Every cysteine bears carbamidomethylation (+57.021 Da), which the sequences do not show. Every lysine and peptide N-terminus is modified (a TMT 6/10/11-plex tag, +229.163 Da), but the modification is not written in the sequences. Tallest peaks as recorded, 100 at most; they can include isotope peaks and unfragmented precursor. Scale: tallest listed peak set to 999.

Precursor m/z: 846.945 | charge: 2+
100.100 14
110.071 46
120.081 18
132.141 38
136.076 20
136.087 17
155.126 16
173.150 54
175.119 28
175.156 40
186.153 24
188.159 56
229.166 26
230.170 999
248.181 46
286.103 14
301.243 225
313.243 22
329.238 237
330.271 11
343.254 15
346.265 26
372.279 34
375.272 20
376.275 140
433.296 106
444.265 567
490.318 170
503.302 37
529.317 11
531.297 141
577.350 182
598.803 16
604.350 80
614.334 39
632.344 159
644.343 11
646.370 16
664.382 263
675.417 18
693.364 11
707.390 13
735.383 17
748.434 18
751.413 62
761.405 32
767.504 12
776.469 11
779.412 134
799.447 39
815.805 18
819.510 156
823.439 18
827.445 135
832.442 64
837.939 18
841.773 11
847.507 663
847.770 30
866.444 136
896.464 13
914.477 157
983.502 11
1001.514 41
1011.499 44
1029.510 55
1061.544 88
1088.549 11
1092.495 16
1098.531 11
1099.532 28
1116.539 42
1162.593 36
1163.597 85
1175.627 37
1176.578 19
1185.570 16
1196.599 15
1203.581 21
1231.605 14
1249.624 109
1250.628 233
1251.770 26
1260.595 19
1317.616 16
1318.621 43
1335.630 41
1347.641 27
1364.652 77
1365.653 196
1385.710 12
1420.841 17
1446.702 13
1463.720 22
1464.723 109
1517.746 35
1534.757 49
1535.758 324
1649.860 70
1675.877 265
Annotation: 230.170: whole tag, 444.265: b2, 664.382: y5, 329.238: b1, 301.243: a1, 577.350: y4, 490.318: y3, 632.344: b4, 914.477: y7, 531.297: b3, 376.275: y1, 866.444: b6, 827.445: y6, 779.412: b5, 1249.624: y10, 433.296: y2, 1061.544: y8, 604.350: a4, 1364.652: y11, 751.413: a5, 1029.510: b7, 1011.499: b7-H2O, 1116.539: b8, 1001.514: a7, 614.334: b4-H2O, 503.302: a3, 1162.593: y9, 761.405: b5-H2O, 1203.581: b9, 136.076: immonium Y, 1260.595: b10, 120.081: immonium F, 837.939: prec-H2O 2+, 646.370: y5-H2O, 1317.616: b11, 1185.570: b9-H2O, 1231.605: y10-H2O, 896.464: y7-H2O, 1088.549: a8, 1098.531: b8-H2O
Likeliest peptide: VDSTFSYSSGGK
Estimated probability: 99%
Molecular formula: C69[13C]8H119N15[15N]2O25
Bonds covered: 11 of 11
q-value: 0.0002
Protein: Uncharacterized leukocidin-like protein 2 (SAV2005, Q931I5)
Residues: 166-177
Observed mass: 1691.875 Da

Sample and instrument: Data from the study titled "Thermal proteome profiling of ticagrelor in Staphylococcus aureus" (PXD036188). The sample comes from Staphylococcus aureus. Cells or lysate treated with ticagrelor doses, heated across a temperature range; soluble protein collected, processed by modified SP3, trypsin-digested, TMT-labelled, analysed by shotgun LC-MS/MS on a Q Exactive Orbitrap. Experimental condition: tmt mix: ticagrelor doses and temperatures (2D thermal proteome profiling). The protease here was trypsin. Data were collected on Q Exactive.